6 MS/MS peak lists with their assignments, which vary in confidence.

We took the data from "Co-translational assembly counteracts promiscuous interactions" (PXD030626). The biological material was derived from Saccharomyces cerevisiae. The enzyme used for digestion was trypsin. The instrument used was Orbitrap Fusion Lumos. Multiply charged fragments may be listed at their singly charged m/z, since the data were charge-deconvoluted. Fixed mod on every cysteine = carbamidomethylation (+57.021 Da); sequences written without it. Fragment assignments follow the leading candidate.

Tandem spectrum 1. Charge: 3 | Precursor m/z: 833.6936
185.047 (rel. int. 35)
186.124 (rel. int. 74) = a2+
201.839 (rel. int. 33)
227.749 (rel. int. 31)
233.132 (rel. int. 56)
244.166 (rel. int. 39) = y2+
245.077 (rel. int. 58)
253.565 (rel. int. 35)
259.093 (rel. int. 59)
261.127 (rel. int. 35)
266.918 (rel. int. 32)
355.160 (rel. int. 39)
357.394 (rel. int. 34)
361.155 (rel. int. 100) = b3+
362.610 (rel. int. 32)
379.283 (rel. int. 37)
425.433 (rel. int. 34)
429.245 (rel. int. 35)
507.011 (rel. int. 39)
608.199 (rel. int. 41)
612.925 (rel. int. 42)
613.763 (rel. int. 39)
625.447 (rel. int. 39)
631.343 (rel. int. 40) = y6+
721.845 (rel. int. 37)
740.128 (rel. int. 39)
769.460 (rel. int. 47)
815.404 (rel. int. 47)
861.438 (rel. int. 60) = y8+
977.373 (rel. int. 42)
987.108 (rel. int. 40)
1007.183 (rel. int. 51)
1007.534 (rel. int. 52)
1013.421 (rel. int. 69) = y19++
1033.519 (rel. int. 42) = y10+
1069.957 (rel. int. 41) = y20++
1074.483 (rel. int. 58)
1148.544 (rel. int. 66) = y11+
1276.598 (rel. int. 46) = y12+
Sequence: NVM[Oxidation]ITTDDDSDQDATTESGDKPK (90%)
Elemental formula: C98H159N27O47S
Species: Saccharomyces cerevisiae

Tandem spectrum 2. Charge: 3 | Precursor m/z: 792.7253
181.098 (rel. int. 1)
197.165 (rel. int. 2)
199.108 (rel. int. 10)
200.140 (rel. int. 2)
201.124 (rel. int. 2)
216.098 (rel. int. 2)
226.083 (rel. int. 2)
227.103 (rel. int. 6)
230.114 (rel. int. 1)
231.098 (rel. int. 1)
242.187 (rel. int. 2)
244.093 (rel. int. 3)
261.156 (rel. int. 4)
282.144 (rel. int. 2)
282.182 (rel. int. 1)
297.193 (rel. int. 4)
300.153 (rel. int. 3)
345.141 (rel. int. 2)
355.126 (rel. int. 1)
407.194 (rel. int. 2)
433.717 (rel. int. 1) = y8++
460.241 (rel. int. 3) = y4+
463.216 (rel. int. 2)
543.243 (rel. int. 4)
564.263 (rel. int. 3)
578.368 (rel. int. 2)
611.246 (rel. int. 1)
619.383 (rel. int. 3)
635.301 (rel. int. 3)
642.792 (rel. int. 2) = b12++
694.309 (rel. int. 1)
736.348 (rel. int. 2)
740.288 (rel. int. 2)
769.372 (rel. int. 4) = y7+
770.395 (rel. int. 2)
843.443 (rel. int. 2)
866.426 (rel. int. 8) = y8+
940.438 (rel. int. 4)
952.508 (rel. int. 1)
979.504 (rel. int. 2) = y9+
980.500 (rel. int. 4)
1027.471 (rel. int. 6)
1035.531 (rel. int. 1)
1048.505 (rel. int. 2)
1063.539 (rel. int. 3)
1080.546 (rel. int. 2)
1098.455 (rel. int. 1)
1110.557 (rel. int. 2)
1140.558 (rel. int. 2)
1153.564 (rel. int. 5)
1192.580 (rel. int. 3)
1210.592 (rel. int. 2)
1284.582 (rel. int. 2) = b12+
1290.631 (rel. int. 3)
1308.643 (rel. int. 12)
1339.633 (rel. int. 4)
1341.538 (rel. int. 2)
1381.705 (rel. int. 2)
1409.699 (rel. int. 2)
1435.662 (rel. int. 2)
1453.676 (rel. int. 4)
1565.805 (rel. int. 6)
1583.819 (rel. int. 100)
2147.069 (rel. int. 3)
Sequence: APDFKPPSADEELIPPPDPESK (60%)

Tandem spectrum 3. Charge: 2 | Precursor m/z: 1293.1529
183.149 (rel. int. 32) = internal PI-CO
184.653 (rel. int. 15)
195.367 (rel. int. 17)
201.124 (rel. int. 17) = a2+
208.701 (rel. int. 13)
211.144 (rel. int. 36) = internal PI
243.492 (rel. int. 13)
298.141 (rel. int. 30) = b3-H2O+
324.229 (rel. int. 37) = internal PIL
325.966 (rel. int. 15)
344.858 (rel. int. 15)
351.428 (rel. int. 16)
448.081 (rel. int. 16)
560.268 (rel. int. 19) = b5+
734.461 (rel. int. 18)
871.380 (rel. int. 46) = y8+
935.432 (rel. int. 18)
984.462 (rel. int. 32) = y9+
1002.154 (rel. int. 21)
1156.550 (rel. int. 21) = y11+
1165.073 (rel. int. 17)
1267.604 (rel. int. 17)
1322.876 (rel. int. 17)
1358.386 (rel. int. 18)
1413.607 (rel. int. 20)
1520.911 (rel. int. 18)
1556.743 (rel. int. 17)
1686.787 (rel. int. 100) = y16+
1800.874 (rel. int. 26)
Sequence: DLSFPILISSDLQTAISNADSSYK (60%)

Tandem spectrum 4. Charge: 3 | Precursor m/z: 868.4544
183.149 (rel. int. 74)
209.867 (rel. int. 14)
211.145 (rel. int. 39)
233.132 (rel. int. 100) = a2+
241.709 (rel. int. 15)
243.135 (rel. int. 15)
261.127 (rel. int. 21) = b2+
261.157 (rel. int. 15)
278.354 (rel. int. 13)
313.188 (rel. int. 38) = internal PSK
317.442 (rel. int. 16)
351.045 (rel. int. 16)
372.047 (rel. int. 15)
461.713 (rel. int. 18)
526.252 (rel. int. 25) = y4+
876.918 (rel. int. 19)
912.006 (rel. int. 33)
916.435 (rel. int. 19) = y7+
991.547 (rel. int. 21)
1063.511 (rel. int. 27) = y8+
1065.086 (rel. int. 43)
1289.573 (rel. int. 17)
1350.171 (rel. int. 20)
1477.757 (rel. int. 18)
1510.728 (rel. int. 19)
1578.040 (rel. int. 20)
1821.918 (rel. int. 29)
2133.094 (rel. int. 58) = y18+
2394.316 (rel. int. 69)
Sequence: M[Oxidation]LPIPSKPTLFDLAFNYITYDK (60%)

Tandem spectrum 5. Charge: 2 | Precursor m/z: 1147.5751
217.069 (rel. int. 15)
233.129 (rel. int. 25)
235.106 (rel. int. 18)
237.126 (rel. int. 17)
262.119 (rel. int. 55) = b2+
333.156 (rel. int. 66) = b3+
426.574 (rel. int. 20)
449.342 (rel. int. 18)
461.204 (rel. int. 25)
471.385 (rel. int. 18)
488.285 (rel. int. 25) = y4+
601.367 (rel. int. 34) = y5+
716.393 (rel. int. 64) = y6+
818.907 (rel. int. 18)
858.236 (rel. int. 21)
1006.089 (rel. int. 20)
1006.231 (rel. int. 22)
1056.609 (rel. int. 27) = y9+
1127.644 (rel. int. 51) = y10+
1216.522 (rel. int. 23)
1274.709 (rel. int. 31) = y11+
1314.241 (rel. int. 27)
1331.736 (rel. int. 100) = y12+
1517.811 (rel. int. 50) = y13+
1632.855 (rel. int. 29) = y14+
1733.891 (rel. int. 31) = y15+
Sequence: FNALDTDWGFANLIDLNNLK (99%)
Elemental formula: C105H156N26O32
Species: Saccharomyces cerevisiae

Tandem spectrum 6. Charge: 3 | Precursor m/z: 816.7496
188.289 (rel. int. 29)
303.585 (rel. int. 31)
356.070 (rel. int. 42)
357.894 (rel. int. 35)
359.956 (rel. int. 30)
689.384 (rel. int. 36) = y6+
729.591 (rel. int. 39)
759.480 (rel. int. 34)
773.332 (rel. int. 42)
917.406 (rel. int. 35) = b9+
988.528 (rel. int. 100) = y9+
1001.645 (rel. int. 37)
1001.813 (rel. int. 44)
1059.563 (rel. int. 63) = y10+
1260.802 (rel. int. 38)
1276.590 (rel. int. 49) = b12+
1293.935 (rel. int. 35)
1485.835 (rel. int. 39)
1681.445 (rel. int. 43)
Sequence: IDMGDGTNLVM[Oxidation]ILAGELLNVSEK (55%)